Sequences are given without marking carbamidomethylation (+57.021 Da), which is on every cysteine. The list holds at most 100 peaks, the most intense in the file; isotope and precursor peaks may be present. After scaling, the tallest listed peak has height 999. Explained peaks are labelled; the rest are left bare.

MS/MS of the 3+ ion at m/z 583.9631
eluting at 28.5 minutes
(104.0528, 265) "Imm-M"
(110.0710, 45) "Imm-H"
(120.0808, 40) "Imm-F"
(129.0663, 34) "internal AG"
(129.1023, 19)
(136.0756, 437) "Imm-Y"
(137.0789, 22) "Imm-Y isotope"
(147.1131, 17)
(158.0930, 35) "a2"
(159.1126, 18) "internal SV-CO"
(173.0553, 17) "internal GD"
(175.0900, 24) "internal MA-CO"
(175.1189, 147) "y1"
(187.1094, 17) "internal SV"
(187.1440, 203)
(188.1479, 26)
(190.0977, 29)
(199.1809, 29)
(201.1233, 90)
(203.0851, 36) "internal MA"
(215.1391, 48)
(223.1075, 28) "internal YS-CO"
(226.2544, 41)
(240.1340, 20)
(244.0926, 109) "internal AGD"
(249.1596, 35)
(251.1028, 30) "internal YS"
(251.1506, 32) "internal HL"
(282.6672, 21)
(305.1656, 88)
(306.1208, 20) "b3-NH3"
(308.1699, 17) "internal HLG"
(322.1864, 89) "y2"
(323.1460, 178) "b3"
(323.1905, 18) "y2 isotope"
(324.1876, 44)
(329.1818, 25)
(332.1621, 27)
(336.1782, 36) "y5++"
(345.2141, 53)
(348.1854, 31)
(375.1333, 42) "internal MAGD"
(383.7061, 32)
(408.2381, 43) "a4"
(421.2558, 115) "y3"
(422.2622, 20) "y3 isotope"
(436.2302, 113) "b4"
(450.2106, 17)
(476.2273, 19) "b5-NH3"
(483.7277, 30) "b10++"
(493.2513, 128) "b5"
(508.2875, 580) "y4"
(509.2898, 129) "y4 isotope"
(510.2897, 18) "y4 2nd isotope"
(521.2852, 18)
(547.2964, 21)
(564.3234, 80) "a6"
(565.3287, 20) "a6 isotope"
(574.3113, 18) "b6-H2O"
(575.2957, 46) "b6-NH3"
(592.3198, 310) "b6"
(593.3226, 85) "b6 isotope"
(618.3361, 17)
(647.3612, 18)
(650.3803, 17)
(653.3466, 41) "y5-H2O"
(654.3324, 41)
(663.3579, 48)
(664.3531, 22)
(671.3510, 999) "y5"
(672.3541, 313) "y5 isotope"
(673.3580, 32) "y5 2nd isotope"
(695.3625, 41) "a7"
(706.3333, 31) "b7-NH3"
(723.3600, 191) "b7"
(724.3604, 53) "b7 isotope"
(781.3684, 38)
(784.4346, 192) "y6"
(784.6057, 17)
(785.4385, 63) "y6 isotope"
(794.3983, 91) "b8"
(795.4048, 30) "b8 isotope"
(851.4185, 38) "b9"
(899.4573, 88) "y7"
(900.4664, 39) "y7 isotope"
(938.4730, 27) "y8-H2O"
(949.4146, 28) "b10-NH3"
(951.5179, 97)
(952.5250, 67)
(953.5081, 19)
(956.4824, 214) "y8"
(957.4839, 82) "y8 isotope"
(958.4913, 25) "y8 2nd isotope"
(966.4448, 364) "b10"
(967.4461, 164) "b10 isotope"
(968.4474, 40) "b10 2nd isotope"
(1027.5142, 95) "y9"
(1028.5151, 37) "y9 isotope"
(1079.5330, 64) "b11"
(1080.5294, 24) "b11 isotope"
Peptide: ANHLGVMAGDIYSVFR (99%)
Chemical formula: C78H120N22O22S
Theoretical neutral mass: 1748.8668 Da
Matched intensity: 84%
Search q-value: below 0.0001
Observed mass: 1748.867 Da
Residues the ladder does not order: A1-H3

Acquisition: The protein sample was treated with trypsin for digestion. Acquisition was done on Orbitrap Exploris 480.